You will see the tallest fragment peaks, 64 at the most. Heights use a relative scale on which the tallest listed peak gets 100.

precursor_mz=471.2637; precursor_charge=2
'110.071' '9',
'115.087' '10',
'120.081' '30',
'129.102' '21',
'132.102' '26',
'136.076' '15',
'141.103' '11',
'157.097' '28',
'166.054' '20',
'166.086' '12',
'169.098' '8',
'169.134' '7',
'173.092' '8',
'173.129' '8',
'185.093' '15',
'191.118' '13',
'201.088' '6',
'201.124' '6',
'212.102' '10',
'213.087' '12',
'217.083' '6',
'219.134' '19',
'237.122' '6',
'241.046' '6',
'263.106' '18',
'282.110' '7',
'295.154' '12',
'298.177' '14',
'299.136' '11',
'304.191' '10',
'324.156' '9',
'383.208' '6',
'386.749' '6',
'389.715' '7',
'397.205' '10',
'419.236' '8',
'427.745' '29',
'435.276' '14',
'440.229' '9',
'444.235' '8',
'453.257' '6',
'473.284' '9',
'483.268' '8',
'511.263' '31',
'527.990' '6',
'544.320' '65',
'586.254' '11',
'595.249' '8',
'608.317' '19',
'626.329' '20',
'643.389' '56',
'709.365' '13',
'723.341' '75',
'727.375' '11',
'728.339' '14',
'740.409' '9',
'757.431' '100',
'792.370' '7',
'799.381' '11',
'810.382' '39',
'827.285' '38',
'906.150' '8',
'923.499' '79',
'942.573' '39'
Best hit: SPNVARNAI - confident, 99%
Chemical formula: C39H68N14O13 | Calculated monoisotopic mass: 940.5090 Da | Mass error: +4.1 ppm | Intensity explained: 33% | Bonds covered: 6 of 8 | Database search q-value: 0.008 | From protein: Dicarboxylate carrier SLC25A8 (UCP2, P55851) | Organism: Homo sapiens | Precursor neutral mass: 940.513 Da | Order taken from the database: R6-A8
Fragment ions:
| m/z | ion |
|---|---|
| 132.102 | y1 |
| 157.097 | a2 |
| 185.093 | b2 |
| 282.110 | b3-NH3 |
| 299.136 | b3 |
| 397.205 | b8-NH3 2+ |
| 419.236 | y8-NH3 2+ |
| 427.745 | y8 2+ |
| 473.284 | y4 |
| 544.320 | y5 |
| 608.317 | b6-NH3 |
| 643.389 | y6 |
| 740.409 | y7-NH3 |
| 757.431 | y7 |

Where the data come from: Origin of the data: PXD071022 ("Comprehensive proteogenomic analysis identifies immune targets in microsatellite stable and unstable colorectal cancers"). Sample from Homo sapiens. Sample details: material: primary tumor tissue (colon); clinical group: colorectal adenocarcinoma; extract: HLA class I peptides (W6/32 immunoprecipitation). These peptides were analyzed without prior protease digestion. Instrument = Orbitrap Ascend.